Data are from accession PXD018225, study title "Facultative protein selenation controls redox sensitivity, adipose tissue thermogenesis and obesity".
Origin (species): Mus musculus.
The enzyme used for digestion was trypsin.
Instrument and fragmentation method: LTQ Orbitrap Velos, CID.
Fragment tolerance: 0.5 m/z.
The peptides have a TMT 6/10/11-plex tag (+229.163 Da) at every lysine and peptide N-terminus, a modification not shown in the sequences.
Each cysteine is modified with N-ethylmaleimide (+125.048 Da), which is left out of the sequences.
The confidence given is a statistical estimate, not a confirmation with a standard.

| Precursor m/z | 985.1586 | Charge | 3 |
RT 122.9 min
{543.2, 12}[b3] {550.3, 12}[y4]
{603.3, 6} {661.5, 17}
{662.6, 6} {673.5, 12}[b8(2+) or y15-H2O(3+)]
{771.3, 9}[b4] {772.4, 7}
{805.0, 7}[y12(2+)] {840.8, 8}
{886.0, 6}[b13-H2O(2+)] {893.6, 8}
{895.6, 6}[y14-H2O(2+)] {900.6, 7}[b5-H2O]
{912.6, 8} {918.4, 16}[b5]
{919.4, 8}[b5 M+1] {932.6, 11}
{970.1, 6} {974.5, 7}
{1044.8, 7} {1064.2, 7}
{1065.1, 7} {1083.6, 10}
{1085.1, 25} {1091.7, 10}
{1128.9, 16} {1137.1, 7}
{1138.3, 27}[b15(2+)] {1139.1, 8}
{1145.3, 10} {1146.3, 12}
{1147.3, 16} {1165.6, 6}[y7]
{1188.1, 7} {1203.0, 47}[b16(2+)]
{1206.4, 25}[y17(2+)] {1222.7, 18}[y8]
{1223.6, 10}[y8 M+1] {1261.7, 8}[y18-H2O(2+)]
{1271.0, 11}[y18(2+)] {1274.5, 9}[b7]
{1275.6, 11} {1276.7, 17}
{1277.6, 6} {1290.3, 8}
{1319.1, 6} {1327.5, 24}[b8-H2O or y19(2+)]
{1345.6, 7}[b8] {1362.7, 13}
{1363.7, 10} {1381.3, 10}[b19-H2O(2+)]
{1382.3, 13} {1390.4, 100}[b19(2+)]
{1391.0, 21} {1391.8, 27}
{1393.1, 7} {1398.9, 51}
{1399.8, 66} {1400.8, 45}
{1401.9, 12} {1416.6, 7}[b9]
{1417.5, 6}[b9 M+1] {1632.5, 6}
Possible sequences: {"ALECFCQAASEVGKEEFLDR": "confident"}
Precursor mass error: +4.6 ppm
Matched intensity: 43%
Protein match: Nuclear pore complex protein Nup160 (Nup160, Q9Z0W3)
Position in protein: 892-911
Protein's organism: Mus musculus
Measured neutral mass: 2952.454 Da
Residues whose order the peaks leave open: A1-L2, C6-Q7, S10-V12, K14-E15, F17-D19